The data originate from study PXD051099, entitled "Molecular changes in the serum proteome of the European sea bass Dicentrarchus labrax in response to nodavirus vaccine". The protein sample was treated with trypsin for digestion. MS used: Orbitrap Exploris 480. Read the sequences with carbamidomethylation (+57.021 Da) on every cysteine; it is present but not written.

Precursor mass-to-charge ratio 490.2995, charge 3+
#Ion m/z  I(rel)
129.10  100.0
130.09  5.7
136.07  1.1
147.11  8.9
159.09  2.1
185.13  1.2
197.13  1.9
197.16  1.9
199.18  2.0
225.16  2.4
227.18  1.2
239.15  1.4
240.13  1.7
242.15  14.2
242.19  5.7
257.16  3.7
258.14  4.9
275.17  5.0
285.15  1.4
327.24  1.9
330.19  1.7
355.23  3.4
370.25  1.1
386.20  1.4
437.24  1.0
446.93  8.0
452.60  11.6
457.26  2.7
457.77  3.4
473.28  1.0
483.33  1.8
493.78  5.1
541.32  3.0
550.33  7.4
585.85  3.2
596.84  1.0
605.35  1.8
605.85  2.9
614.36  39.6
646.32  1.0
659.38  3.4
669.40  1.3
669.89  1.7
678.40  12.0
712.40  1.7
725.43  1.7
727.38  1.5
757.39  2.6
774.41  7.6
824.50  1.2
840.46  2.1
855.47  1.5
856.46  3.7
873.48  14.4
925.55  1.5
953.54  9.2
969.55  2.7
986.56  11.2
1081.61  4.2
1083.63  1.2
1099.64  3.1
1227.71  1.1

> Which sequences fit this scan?
LKGALLVDRVEQK (confidence 0.99)

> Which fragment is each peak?
129.10 y(1)-H2O | 130.09 y(1)-NH3 | 147.11 y(1) | 185.13 int AL | 199.18 int LL-CO | 225.16 b(2)-NH3 | 227.18 int LL | 242.15 int GAL | 242.19 b(2) | 257.16 y(2)-H2O | 258.14 y(2)-NH3 | 275.17 y(2) | 330.19 y(5)^2 | 355.23 int GALL | 370.25 b(4) | 386.20 y(3)-H2O | 437.24 y(7)^2 | 452.60 y(12)^3 | 483.33 b(5) | 493.78 y(8)^2 | 541.32 y(9)-H2O^2 | 550.33 y(9)^2 | 585.85 y(10)^2 | 605.35 y(11)-H2O^2 | 605.85 y(11)-NH3^2 | 614.36 y(11)^2 | 659.38 y(5) | 669.40 y(12)-H2O^2 | 669.89 y(12)-NH3^2 | 678.40 y(12)^2 | 757.39 y(6)-NH3 | 774.41 y(6) | 855.47 y(7)-H2O | 873.48 y(7) | 986.56 y(8) | 1099.64 y(9) | 1227.71 y(11)